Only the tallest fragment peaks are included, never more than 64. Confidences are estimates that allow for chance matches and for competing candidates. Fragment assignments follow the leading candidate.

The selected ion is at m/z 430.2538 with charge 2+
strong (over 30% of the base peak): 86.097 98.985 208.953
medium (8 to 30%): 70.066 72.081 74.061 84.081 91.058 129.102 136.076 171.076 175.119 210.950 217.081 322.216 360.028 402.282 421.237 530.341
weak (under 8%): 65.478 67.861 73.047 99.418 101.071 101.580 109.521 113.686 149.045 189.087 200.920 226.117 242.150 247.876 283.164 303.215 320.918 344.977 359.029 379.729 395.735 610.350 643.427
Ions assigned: 175.119 y1, 303.215 y2, 402.282 y3, 530.341 y4, 643.427 y5, 322.216 y5++, 379.729 y6++, 217.081 b2, 74.061 a1, 189.087 a2, 72.081 immonium V, 84.081 immonium K-NH3, 86.097 immonium L/I, 101.071 immonium Q
Call: TDLQVKR (99%)
PTMs: none
Elemental formula: C36H66N12O12
Precursor mass error: +0.9 ppm
Bonds covered: 6 of 6
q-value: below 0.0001
Source protein: Ion channel associated enzyme (BATR1942_20010, A0ABM5M4F4)
Position in protein: 10-16
Measured neutral mass: 858.493 Da
Order not shown by the fragments: none

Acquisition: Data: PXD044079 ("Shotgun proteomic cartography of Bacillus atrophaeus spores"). Taxon: Bacillus atrophaeus ATCC 9372. Conditions of this sample: strain: ATCC 9372; material: spores; extract: SDS-PAGE single band, trypsin digest. Digestion protease: trypsin. Spectrometer: Q Exactive HF.